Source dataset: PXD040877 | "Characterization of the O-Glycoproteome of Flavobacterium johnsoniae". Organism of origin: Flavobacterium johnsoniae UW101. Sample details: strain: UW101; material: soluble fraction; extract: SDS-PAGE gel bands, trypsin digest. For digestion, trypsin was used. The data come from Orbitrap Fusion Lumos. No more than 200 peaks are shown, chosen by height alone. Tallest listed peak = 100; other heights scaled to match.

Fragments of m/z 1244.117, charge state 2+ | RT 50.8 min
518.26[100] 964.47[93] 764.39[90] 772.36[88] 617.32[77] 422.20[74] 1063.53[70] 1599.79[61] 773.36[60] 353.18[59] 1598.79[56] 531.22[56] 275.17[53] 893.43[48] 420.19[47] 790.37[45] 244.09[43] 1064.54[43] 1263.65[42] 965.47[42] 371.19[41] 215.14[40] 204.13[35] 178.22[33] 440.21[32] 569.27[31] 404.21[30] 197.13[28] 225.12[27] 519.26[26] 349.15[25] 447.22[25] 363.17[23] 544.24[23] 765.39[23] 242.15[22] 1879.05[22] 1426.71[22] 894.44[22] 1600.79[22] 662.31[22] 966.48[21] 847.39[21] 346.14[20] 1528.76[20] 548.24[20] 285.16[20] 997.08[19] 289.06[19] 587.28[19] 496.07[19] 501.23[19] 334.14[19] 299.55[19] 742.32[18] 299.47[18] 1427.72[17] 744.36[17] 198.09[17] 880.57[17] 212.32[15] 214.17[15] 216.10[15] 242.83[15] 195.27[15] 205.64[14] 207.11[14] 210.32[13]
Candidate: EIQSFNAVATYSIVAEFVNEAGK
Conf.: 0.99
Modified residues: none | Share of listed intensity explained: 72% | Source protein: DNA topoisomerase 1 (topA, A5FIU3) | Residues whose order the peaks leave open: E1-Q3, S4-A7, A9-T10, S12-I13, G22-K23
Marked peaks:
mz,ion
198.09,int(QS-18)
204.13,y2
215.14,a2
216.10,int(QS)
225.12,b2-18
242.15,int(IQ)
244.09,int(NE)
275.17,y3
285.16,int(NAV)
349.15,int(SFN)
353.18,b3-18
363.17,int(QSF)
371.19,b3
404.21,y4
420.19,int(SFNA)
440.21,b4-18
447.22,int(VAEF)
501.23,y5-17
518.26,y5
519.26,y5 isotope
587.28,b5-18
617.32,y6
764.39,y7
765.39,y7 isotope
772.36,b7-18
773.36,b7-18 isotope
790.37,b7
893.43,y8
894.44,y8 isotope
964.47,y9
965.47,y9 isotope
966.48,y9 2nd isotope
1063.53,y10
1064.54,y10 isotope
1263.65,y12
1426.71,y13
1427.72,y13 isotope
1598.79,y15
1599.79,y15 isotope
1600.79,y15 2nd isotope